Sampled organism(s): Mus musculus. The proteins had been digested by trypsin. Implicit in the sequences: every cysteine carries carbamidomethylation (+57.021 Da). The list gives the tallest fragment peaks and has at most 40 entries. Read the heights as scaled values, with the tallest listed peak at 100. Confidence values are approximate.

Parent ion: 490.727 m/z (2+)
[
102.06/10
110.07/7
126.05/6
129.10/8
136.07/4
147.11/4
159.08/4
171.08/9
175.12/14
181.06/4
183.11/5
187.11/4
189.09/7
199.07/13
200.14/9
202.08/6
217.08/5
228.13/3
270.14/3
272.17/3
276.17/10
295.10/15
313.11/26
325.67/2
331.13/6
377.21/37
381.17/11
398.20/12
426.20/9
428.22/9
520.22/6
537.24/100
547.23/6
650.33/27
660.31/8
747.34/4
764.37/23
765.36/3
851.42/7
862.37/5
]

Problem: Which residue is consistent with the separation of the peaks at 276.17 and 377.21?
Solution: Subtraction gives 101.04, which matches the residue mass of threonine (T) (101.05).

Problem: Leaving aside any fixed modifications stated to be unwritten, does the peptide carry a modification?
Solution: No modification to report.

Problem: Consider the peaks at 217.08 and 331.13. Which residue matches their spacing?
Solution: That is a gap of 114.05, so it matches asparagine (N) (residue mass 114.04).

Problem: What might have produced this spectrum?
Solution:
- ESNICTTR, 99%

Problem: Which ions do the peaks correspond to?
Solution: a_1 = 102.06, y_1 = 175.12, a_2 = 189.09, b_2-H2O = 199.07, internal NI-CO = 200.14, internal SN = 202.08, b_2 = 217.08, internal NI = 228.13, y_2 = 276.17, b_3-H2O = 313.11, y_5 2+ = 325.67, b_3 = 331.13, y_3 = 377.21, b_4-H2O = 426.20, y_4-NH3 = 520.22, y_4 = 537.24, y_5 = 650.33, y_6-NH3 = 747.34, y_6 = 764.37

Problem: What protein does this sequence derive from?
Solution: Integrin beta-3 (Itgb3, O54890), residues 26 to 33 (not unique: other genes encoding it, 1).